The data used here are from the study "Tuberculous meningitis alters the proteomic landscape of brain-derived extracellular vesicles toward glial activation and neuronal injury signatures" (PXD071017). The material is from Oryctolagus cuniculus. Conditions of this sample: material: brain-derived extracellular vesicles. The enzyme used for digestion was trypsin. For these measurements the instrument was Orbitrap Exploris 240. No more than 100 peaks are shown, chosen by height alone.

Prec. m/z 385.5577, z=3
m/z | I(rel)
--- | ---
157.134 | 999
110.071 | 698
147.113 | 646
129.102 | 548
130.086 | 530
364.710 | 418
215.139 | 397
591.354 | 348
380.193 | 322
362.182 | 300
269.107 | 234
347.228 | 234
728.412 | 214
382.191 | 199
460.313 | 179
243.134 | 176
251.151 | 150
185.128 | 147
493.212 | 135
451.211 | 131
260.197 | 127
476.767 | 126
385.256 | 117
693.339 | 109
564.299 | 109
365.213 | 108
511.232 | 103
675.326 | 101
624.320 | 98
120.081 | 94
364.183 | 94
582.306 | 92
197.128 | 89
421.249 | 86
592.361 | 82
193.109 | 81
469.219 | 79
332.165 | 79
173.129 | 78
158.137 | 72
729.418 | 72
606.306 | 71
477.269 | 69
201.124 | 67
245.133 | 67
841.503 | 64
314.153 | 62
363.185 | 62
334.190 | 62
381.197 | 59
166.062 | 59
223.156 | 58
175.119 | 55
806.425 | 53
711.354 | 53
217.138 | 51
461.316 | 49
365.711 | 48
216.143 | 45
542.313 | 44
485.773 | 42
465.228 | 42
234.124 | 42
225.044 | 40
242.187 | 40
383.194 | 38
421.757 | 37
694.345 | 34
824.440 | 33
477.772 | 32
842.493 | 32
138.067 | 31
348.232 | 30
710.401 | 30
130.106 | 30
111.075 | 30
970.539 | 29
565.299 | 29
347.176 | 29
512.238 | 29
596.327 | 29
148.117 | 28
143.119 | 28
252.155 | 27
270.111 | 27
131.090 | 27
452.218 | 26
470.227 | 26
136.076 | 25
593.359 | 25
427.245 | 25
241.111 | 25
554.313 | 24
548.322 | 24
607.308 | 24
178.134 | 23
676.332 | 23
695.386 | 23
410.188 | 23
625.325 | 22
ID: ALELHMISLK [very strong]
Chemical formula: C52H91N13O14S
Calculated mass: 1153.6529 Da
Error: -1.4 ppm
Cleavages seen: 9 of 9
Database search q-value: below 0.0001
Observed mass: 1153.651 Da
Peaks accounted for: 157.134 a2 | 110.071 imm H | 147.113 y1 | 129.102 y1-H2O | 130.086 y1-NH3 | 364.710 y6++ | 215.139 LE-CO internal | 591.354 y5 | 380.193 ELH internal | 362.182 ELH-H2O internal | 269.107 HM internal | 347.228 y3 | 728.412 y6 | 382.191 LHM internal | 460.313 y4 | 243.134 LE internal | 251.151 LH internal | 185.128 b2 | 260.197 y2 | 476.767 y8-H2O++ | 365.213 y6++ isotope | 511.232 ELHM internal | 421.249 y7++ | 592.361 y5 isotope | 469.219 HMIS internal | 332.165 MIS internal | 173.129 IS-CO internal | 158.137 a2 isotope | 729.418 y6 isotope | 477.269 y8-H2O++ isotope | 201.124 IS internal | 245.133 MI internal | 841.503 y7 | 314.153 MIS-H2O internal | 363.185 ELH-H2O internal isotope | 381.197 ELH internal isotope | 223.156 LH-CO internal | 217.138 MI-CO internal | 461.316 y4 isotope | 365.711 y6++ 2nd isotope | 216.143 LE-CO internal isotope | 542.313 y9++ | 485.773 y8++ | 242.187 y2-H2O | 383.194 LHM internal isotope | 477.772 y8-H2O++ 2nd isotope | 348.232 y3 isotope | 710.401 y6-H2O | 130.106 y1-H2O isotope | 111.075 imm H isotope | 970.539 y8 | 512.238 ELHM internal isotope | 148.117 y1 isotope | 252.155 LH internal isotope | 270.111 HM internal isotope | 131.090 y1-NH3 isotope | 470.227 HMIS internal isotope | 593.359 y5 2nd isotope | 241.111 HM-CO internal